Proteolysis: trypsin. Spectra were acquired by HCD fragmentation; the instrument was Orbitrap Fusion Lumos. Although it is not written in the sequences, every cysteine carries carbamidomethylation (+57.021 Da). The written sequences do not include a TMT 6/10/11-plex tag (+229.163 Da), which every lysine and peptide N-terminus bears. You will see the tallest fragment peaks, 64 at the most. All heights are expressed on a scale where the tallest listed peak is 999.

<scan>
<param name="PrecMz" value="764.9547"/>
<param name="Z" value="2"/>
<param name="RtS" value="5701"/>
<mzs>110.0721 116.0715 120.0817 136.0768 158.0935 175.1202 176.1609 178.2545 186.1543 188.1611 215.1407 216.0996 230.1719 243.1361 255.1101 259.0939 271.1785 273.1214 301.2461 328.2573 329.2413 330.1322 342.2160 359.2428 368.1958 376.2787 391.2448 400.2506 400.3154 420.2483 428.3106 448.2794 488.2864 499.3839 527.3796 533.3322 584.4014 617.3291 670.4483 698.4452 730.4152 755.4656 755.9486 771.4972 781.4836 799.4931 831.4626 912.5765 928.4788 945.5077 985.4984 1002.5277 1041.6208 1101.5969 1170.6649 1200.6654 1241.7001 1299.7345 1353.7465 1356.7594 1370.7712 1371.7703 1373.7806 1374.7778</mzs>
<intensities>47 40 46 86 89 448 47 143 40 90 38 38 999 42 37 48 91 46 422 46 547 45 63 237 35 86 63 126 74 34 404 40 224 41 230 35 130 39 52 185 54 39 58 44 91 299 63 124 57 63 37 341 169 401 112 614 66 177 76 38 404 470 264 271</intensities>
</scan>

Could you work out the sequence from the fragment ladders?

The precursor at m/z 764.9547, charge 2+, has a neutral mass of 1527.895 Da.

For the y series, read from the C-terminus and start from water plus a proton (19.018):
y1 175.1202: +156.1024 = R
y3 359.2428: +184.1226 = a gap that could be A + L/I
y4 488.2864: +129.0436 = E
y5 617.3291: +129.0427 = E
y6 730.4152: +113.0861 = L/I
y7 831.4626: +101.0474 = T
y8 945.5077: +114.0451 = N
y9 1002.5277: +57.0200 = G
y10 1101.5969: +99.0692 = V
y11 1200.6654: +99.0685 = V
Remaining mass between the last y ion and MH+: 328.24 = V with the terminal +229.16

Reading from the N-terminal end, the b series starts at a proton (1.007):
b1 329.2413: +328.2340 = V with the terminal +229.16
b2 428.3106: +99.0693 = V
b3 527.3796: +99.0690 = V
b4 584.4014: +57.0218 = G
b5 698.4452: +114.0438 = N
b6 799.4931: +101.0479 = T
b7 912.5765: +113.0834 = L/I
b8 1041.6208: +129.0443 = E
b9 1170.6649: +129.0441 = E
b10 1241.7001: +71.0352 = A
Interval from the last b ion to the full peptide (MH+ less H2O): 269.19 = a gap that could be L/I + R

b 1241.7001 plus y 175.1202 differs from the neutral mass plus two protons by 113.09 = L/I

The matched peptide is VVVGNTLEEALR, calculated mass 1527.882 Da. Caveat: nothing in these steps tells L from I.

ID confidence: 99%
Peak identities: 230.1719 -> intact tag; 1200.6654 -> y_11; 329.2413 -> b_1; 175.1202 -> y_1; 301.2461 -> a_1; 428.3106 -> b_2; 1101.5969 -> y_10; 1002.5277 -> y_9; 799.4931 -> b_6; 359.2428 -> y_3; 527.3796 -> b_3; 488.2864 -> y_4; 698.4452 -> b_5; 1041.6208 -> b_8; 584.4014 -> b_4; 912.5765 -> b_7; 1170.6649 -> b_9; 271.1785 -> y_2-NH3; 781.4836 -> b_6-H2O; 158.0935 -> y_1-NH3; 400.3154 -> a_2; 1241.7001 -> b_10; 945.5077 -> y_8; 342.2160 -> y_3-NH3; 831.4626 -> y_7; 755.9486 -> parent-H2O 2+; 928.4788 -> y_8-NH3; 730.4152 -> y_6; 670.4483 -> a_5; 259.0939 -> EE internal; 273.1214 -> GNT internal; 330.1322 -> EEA internal; 771.4972 -> a_6; 243.1361 -> LE internal; 499.3839 -> a_3; 617.3291 -> y_5; 215.1407 -> TL internal; 216.0996 -> NT internal; 985.4984 -> y_9-NH3; 255.1101 -> GNT-H2O internal